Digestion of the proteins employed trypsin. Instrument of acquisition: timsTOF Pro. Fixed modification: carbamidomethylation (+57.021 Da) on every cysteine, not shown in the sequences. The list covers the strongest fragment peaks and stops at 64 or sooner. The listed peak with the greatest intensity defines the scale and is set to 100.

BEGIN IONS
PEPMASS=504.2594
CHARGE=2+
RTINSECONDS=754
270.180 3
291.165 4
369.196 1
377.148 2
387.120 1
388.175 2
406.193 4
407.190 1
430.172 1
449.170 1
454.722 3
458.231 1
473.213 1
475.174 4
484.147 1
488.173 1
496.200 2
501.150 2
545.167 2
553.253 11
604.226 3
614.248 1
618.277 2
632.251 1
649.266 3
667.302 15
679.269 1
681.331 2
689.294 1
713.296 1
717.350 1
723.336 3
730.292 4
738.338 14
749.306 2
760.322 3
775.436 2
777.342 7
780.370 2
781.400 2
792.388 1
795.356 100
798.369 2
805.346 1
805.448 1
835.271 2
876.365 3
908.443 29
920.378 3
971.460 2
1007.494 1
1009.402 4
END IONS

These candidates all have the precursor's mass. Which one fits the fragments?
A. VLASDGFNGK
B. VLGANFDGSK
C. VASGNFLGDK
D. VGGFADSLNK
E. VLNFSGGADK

Choice B, VLGANFDGSK. The b and y ion matches total 3 for A, 10 for B, 2 for C, 2 for D and 4 for E.

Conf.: 0.99
Ion assignments: b3 (270.180), y3 (291.165), y4-H2O (388.175), y4 (406.193), y9(2+) (454.722), y5 (553.253), y6 (667.302), b7 (717.350), y7 (738.338), y8-H2O (777.342), y8 (795.356), y9 (908.443)